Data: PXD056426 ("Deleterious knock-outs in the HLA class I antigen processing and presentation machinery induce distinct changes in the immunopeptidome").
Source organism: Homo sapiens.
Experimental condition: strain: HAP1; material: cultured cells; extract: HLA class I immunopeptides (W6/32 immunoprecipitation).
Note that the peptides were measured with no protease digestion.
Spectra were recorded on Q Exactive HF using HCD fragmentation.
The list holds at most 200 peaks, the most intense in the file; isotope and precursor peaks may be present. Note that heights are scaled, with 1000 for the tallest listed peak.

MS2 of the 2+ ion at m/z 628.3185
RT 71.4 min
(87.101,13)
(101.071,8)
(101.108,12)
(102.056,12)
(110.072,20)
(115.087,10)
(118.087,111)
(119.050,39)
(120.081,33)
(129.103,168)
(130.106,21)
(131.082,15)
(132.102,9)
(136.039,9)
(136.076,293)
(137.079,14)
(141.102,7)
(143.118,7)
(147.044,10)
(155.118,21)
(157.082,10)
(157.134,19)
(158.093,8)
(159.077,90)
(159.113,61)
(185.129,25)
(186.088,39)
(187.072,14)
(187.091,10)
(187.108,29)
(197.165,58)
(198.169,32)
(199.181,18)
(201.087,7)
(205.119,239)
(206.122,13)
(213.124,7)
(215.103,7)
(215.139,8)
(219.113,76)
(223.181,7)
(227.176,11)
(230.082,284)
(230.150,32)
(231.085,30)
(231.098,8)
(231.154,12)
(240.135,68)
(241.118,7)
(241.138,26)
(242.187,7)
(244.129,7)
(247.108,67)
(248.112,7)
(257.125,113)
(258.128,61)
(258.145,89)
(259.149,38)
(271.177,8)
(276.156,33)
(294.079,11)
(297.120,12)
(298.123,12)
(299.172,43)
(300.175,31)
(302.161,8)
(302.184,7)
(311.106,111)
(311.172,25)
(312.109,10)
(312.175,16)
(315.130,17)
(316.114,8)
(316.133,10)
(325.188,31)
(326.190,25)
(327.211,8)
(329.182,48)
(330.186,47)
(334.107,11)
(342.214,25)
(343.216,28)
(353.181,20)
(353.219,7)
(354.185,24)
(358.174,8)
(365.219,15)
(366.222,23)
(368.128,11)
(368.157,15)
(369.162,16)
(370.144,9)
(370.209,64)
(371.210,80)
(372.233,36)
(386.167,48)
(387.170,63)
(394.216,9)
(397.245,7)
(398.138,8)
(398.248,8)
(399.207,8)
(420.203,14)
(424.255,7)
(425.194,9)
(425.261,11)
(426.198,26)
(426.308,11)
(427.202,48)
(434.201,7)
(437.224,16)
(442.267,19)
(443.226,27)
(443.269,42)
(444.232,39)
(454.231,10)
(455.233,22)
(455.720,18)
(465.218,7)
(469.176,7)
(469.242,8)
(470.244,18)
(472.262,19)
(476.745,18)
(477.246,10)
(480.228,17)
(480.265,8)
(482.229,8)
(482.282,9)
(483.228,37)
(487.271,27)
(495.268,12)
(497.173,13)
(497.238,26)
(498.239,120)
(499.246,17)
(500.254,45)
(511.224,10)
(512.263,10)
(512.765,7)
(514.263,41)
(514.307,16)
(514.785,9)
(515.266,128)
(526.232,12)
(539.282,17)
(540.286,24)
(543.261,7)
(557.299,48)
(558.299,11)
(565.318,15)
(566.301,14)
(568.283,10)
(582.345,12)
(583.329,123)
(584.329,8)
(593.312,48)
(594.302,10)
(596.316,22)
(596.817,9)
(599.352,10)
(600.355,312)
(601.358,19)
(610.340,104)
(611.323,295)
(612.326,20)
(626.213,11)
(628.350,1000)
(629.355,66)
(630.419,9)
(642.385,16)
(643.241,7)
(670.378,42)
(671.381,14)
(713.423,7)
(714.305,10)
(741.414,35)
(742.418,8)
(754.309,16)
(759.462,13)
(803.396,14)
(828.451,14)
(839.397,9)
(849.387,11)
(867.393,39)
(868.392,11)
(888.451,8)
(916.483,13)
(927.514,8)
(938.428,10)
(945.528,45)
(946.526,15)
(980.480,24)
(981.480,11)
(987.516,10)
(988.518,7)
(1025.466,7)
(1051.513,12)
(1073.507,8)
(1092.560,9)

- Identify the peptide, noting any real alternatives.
  YM(+15.99)GEEKLIASV (firm, 99%)

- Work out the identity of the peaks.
  118.087 (y1), 205.119 (y2), 276.156 (y3), 630.419 (y6), 759.462 (y7), 945.528 (y9), 1092.560 (y10), 311.106 (b2), 368.128 (b3), 497.173 (b4), 626.213 (b5), 754.309 (b6), 867.393 (b7), 434.201 (b7²⁺), 980.480 (b8), 1051.513 (b9), 187.108 (y2-H2O), 258.145 (y3-H2O), 927.514 (y9-H2O), 247.108 (b2-CH4SO), 803.396 (b7-CH4SO), 849.387 (b7-H2O), 425.194 (b7-H2O²⁺), 916.483 (b8-CH4SO), 482.229 (b8-NH3²⁺), 987.516 (b9-CH4SO), 469.176 (a4), 839.397 (a7), 596.316 (precursor-CH4SO²⁺), 316.114 (GEE internal), 334.107 (M(+15.99)GE internal), 426.308 (KLIA internal), 101.108 (imm K), 102.056 (imm E), 136.076 (imm Y), 137.079 (imm Y 13C), 206.122 (y2 13C), 248.112 (b2-CH4SO 13C), 259.149 (y3-H2O 13C), 312.109 (b2 13C), 596.817 (precursor-CH4SO²⁺ 13C), 868.392 (b7 13C), 946.526 (y9 13C), 981.480 (b8 13C), 988.518 (b9-CH4SO 13C)

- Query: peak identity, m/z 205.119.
  At m/z 205.119 the ion is y2, which denotes the last 2 residues (SV), charge 1+.

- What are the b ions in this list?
  b2, b3, b4, b5, b6, b7, b8 and b9.

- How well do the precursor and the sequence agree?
  Theory gives m/z 628.3156; the error is then +4.7 ppm.

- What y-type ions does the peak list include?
  y1, y2, y3, y6, y7, y9 and y10.